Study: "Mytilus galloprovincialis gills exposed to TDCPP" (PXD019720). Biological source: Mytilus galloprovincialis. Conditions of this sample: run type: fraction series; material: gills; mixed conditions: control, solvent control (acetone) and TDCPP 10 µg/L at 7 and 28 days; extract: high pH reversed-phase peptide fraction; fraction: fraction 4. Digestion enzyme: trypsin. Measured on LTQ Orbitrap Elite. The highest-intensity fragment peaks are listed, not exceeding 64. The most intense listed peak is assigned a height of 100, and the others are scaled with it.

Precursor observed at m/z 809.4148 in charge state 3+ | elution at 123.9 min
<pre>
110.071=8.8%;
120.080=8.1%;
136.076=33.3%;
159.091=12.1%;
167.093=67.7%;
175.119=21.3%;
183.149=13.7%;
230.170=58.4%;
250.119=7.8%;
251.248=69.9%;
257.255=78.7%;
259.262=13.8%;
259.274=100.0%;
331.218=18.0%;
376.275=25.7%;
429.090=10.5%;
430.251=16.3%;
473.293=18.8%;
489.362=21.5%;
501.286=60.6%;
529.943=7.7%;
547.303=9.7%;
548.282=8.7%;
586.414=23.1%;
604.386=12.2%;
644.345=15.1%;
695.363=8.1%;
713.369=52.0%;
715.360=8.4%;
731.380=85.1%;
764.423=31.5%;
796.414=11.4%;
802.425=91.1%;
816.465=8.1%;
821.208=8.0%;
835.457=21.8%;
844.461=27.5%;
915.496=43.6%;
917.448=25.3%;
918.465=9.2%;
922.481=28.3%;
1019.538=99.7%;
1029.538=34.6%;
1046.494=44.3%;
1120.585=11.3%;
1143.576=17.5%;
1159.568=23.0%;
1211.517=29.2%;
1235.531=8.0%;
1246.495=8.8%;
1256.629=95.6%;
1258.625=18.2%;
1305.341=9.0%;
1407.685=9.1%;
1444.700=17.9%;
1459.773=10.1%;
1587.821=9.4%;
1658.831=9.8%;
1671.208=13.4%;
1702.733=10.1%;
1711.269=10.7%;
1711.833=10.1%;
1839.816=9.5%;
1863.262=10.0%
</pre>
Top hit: [TMT6plex]-TPSESIANNYTPSAC[Carbamidomethyl]DLK[TMT6plex] (0.99)
Modified residues: a TMT 6/10/11-plex tag on the N-terminus, carbamidomethylation on C15 and a TMT 6/10/11-plex tag on K18; Calculated monoisotopic mass: 2425.2201 Da; Error: +1.0 ppm; Cleavages seen: 15 of 17; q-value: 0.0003; Measured neutral mass: 2425.223 Da
Fragment ions:
136.076	Y immonium
230.170	intact tag
331.218	b1
376.275	y1
489.362	y2
604.386	y3
644.345	b4
713.369	b5-H2O
731.380	b5
764.423	y4
816.465	a6
835.457	y5
844.461	b6
915.496	b7
922.481	y6
1019.538	y7
1029.538	b8
1120.585	y8
1143.576	b9
1407.685	b11